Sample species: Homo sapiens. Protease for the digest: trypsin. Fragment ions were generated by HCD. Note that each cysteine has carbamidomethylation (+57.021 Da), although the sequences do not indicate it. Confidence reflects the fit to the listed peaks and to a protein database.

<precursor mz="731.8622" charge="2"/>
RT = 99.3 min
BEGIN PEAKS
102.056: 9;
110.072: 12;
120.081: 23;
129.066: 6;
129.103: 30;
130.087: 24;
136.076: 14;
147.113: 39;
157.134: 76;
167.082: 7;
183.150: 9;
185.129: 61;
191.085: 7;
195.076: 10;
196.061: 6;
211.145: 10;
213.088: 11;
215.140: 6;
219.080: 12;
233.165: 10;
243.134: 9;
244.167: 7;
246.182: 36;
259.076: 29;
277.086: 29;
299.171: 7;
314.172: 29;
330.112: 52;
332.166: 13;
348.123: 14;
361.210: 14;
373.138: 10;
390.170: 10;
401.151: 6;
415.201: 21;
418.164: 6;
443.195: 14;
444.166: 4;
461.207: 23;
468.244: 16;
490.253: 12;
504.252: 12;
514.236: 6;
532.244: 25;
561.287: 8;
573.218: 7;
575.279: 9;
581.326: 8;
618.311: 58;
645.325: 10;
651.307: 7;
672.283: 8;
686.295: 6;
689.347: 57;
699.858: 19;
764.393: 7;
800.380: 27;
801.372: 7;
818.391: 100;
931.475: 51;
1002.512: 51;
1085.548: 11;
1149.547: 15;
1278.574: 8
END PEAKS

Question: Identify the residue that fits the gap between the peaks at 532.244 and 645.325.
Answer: The distance between the peaks is 113.081, which fits the residue mass of leucine or isoleucine (L/I), 113.084.

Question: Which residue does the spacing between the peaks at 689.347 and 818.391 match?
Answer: The two peaks differ by 129.044; this matches glutamate (E), residue mass 129.043.

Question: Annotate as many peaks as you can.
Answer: {"147.11": "y1", "246.18": "y2", "361.21": "y3", "490.25": "y4", "561.29": "y5", "618.31": "y6", "689.35": "y7", "818.39": "y8", "931.48": "y9", "1002.51": "y10", "1149.55": "y11", "575.28": "y11 2+", "185.13": "b2", "314.17": "b3", "461.21": "b4", "532.24": "b5", "645.33": "b6", "129.10": "y1-H2O", "130.09": "y1-NH3", "800.38": "y8-H2O", "1085.55": "y11-CH4SO", "443.20": "b4-H2O", "468.24": "b5-CH4SO", "514.24": "b5-H2O", "581.33": "b6-CH4SO", "157.13": "a2", "504.25": "a5", "699.86": "precursor-CH4SO 2+", "129.07": "int AG", "191.09": "int M(+15.99)A-CO", "215.14": "int LE-CO", "219.08": "int M(+15.99)A", "243.13": "int LE", "259.08": "int EM(+15.99)-H2O", "277.09": "int EM(+15.99)", "330.11": "int EM(+15.99)A-H2O", "332.17": "int M(+15.99)AI", "348.12": "int EM(+15.99)A", "373.14": "int GAED", "390.17": "int LEM(+15.99)", "102.06": "immonium E"}

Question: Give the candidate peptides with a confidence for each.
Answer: ALEM(+15.99)AIEAGAEDVK
P(correct): 0.99

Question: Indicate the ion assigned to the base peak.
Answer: That peak, m/z 818.391, is y8: the last 8 residues (EAGAEDVK), charge 1+.

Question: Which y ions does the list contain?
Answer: y1, y2, y3, y4, y5, y6, y7, y8, y9, y10 and y11.

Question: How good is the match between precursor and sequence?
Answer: By calculation the m/z is 731.8583, which means an error of +5.3 ppm.

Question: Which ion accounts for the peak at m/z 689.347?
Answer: The ion y7 accounts for m/z 689.347: the last 7 residues (AGAEDVK), charge 1+.